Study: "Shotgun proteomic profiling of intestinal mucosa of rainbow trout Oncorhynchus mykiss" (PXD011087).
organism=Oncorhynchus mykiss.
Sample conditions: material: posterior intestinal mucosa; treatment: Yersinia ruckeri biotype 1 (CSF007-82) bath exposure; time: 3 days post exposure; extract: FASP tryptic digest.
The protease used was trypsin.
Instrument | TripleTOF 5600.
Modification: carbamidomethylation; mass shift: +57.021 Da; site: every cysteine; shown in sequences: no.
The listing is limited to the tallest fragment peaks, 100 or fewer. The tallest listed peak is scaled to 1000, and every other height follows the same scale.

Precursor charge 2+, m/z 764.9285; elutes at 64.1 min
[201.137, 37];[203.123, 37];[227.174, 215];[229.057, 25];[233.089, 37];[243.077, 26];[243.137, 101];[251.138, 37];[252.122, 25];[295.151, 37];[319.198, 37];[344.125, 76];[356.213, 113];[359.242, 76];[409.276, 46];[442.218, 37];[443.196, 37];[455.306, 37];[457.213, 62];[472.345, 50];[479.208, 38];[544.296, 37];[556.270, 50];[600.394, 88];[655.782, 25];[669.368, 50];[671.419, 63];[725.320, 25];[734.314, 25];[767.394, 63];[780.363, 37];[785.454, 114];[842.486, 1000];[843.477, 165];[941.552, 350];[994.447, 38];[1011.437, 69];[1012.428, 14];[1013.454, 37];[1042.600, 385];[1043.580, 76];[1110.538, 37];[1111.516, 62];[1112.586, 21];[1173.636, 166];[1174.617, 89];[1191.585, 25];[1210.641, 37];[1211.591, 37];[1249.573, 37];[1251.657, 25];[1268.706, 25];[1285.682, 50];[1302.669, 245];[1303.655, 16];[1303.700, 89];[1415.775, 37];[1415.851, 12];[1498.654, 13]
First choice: ILEMTVGNAQIAIR (0.99)
PTMs: none | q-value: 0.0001 | Order not fixed by the main ion series: Q10-I11, A12-R14
Peaks accounted for:
842.486 y8+
1042.600 y10+
941.552 y9+
1302.669 y12+
227.174 b2+
1173.636 y11+
785.454 y7+
356.213 b3+
600.394 y5+
359.242 y3+
671.419 y6+
669.368 b6-H2O+
1285.682 y12-NH3+
455.306 y4-NH3+
1415.775 y13+